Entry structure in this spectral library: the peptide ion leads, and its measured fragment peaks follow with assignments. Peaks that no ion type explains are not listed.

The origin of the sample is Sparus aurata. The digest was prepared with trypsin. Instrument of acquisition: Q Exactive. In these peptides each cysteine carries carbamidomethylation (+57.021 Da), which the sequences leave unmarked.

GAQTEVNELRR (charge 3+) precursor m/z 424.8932
- 101.071  100.0 (a2)
- 508.777  54.0 (y8++)
- 175.119  34.1 (y1)
- 129.066  33.1 (b2)
- 564.295  33.0 (y9-NH3++)
- 393.731  23.4 (y6++)
- 458.253  21.8 (y7++)
- 572.805  21.2 (y9++)
- 563.801  13.9 (y9-H2O++)
- 670.359  13.4 (y5-NH3)
- 102.055  13.4 (imm(E))
- 112.087  13.2 (imm(R-NH3))
- 231.097  10.6 (int(TE))
- 449.248  10.2 (y7-H2O++)
- 203.102  8.4 (int(TE-CO))
- 344.198  8.0 (y5++)
- 222.655  7.6 (y3++)
- 769.429  7.1 (y6-NH3)
- 687.384  5.7 (y5)
- 213.087  5.4 (int(TE-H2O))
- 499.771  4.4 (y8-H2O++)
Assignment confidence: near certain, 99%

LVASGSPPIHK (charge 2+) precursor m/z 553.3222
- 86.097  100.0 (imm(L/I))
- 185.165  77.2 (a2)
- 213.160  41.1 (b2)
- 591.361  30.4 (y5)
- 129.102  26.5 (y1-H2O)
- 893.483  22.2 (y9)
- 147.113  18.1 (y1)
- 84.081  17.7 (imm(K-NH3))
- 130.086  16.5 (y1-NH3)
- 822.446  13.1 (y8)
- 110.072  10.1 (imm(H))
- 159.076  8.3 (int(AS))
- 284.173  6.6 (y2)
- 284.196  5.9 (b3)
- 185.092  5.8 (int(SP))
- 735.413  5.8 (y7)
- 494.308  5.2 (y4)
- 266.160  5.0 (y2-H2O)
- 411.726  3.8 (y8++)
- 131.081  3.7 (int(AS-CO))
- 303.129  3.4 (int(ASGS))
Assignment confidence: near certain, 99%

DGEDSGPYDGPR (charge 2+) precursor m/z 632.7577
- 329.193  100.0 (y3)
- 761.357  55.8 (y7)
- 704.336  45.3 (y6)
- 173.056  40.8 (b2)
- 848.389  35.2 (y8)
- 102.055  33.3 (imm(E))
- 963.417  33.0 (y9)
- 302.099  26.1 (b3)
- 175.119  23.2 (y1)
- 284.088  18.5 (b3-H2O)
- 187.072  17.4 (int(GE))
- 145.061  17.4 (a2)
- 444.220  14.2 (y4)
- 88.040  8.5 (a1)
- 272.171  7.9 (y2)
- 399.114  7.6 (b4-H2O)
- 417.125  7.2 (b4)
- 352.672  7.0 (y6++)
- 227.066  6.2 (int(ED-H2O))
- 245.076  6.1 (int(ED))
- 203.066  5.5 (int(DS))
- 607.285  5.3 (y5)
Assignment confidence: near certain, 99%

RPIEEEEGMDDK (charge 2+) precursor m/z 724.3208
- 129.102  100.0 (y1-H2O)
- 262.139  79.2 (y2)
- 147.113  50.1 (y1)
- 1186.505  43.5 (b10)
- 715.315  42.0 (p-H2O++)
- 1301.532  40.0 (b11)
- 130.086  37.3 (y1-NH3)
- 940.431  23.1 (b8)
- 377.167  22.4 (y3)
- 883.412  21.6 (b7)
- 565.227  20.6 (y5)
- 754.371  16.8 (b6)
- 1071.467  13.8 (b9)
- 1053.462  12.9 (b9-H2O)
- 244.129  11.1 (y2-H2O)
- 104.053  11.0 (imm(M))
- 694.268  10.8 (y6)
- 496.289  10.7 (b4)
- 1043.475  10.3 (a9)
- 1169.479  9.9 (b10-NH3)
- 625.331  9.6 (b5)
- 102.055  9.5 (imm(E))
- 1168.489  7.8 (b10-H2O)
- 855.418  7.6 (a7)
- 1284.506  7.1 (b11-NH3)
- 245.112  5.7 (y2-NH3)
- 259.091  5.4 (int(EE))
Assignment confidence: near certain, 99%